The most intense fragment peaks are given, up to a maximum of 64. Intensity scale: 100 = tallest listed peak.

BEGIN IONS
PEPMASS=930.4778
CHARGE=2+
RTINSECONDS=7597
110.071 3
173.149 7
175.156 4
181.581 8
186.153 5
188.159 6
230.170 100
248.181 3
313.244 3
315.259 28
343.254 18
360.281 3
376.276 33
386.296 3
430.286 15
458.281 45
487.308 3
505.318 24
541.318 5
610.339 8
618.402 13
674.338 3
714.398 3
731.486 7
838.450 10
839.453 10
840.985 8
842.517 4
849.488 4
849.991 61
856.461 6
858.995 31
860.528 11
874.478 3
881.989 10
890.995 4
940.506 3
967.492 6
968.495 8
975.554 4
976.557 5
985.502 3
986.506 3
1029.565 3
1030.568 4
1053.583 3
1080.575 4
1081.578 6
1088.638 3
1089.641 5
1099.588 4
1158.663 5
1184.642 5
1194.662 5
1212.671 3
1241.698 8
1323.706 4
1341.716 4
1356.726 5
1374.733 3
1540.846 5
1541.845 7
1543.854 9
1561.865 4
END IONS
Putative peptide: [TMT6plex]-IDM[Oxidation]S[Phospho]LDELIEK[TMT6plex]
Probability correct: 99%
PTMs: a TMT 6/10/11-plex tag on the N-terminus, oxidation on M3, phosphorylation on S4 and a TMT 6/10/11-plex tag on K11
Formula: C72[13C]8H137N14[15N]2O29PS
Error: +0.3 ppm
Matched intensity: 50%
Cleavages seen: 9 of 10
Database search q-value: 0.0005
Species: Plasmodium falciparum
Neutral mass: 1858.941 Da
Peak assignments: tag ion = 230.170, a1 = 315.259, b1 = 343.254, y1 = 376.276, a2 = 430.286, b2 = 458.281, y2-H2O = 487.308, y2 = 505.318, b3-CH4SO = 541.318, y3 = 618.402, b4-H3PO4 = 674.338, y4 = 731.486, y5-H2O = 842.517, y5 = 860.528, y6 = 975.554, y6 M+1 = 976.557, y7 = 1088.638

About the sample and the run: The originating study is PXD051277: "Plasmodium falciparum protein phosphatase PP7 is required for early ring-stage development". The sample under study is from Plasmodium falciparum 3D7. Sample details: strain: 3D7 DiCre PP7-HA:loxP; material: schizonts (saponin-lysed parasite pellet); medium: RPMI 1640 with Albumax II in human erythrocytes; extract: SMOAC phosphopeptide enrichment, basic reversed-phase fractionation; tmt channels: vehicle (DMSO) vs rapamycin-induced PP7 disruption, 5 each; fraction: fraction 4. Digested with trypsin. Acquisition: HCD on Orbitrap Eclipse.